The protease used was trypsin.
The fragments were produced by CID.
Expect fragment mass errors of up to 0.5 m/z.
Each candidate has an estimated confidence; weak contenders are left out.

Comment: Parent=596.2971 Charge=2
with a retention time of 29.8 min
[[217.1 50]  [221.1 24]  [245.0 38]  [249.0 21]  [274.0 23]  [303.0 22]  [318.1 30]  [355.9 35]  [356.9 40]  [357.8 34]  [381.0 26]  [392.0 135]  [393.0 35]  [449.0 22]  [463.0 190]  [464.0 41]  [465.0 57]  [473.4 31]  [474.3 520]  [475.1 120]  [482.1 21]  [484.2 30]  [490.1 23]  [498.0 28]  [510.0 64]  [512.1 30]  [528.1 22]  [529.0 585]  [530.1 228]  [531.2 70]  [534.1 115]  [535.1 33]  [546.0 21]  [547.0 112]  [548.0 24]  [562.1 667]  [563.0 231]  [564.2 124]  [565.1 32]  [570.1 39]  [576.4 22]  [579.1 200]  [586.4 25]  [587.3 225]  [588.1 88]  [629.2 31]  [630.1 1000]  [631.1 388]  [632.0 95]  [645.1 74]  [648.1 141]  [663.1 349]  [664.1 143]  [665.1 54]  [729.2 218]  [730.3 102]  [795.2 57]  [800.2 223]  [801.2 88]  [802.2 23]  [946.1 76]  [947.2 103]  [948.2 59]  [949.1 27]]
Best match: MIM[+15.9949]AVTPEQR (0.99)
Modifications: oxidation on M3
Monoisotopic mass: 1190.5788 Da
Error: +0.7 ppm
Explained intensity: 74%
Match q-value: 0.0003
Order taken from the database: M1-I2, P7-E8, Q9-R10
Peak assignments: 630.1 (y5), 562.1 (b5), 529.0 (y4), 474.3 (y8++), 631.1 (y5 M+1), 663.1 (b6), 563.0 (b5 M+1), 530.1 (y4 M+1), 587.3 (precursor-H2O++), 800.2 (y7), 729.2 (y6), 463.0 (b4), 664.1 (b6 M+1), 392.0 (b3), 534.1 (a5), 947.2 (y8), 730.3 (y6 M+1), 801.2 (y7 M+1), 645.1 (b6-H2O), 948.2 (y8 M+1), 464.0 (b4 M+1), 245.0 (b2), 393.0 (b3 M+1), 512.1 (y4-NH3), 303.0 (y2)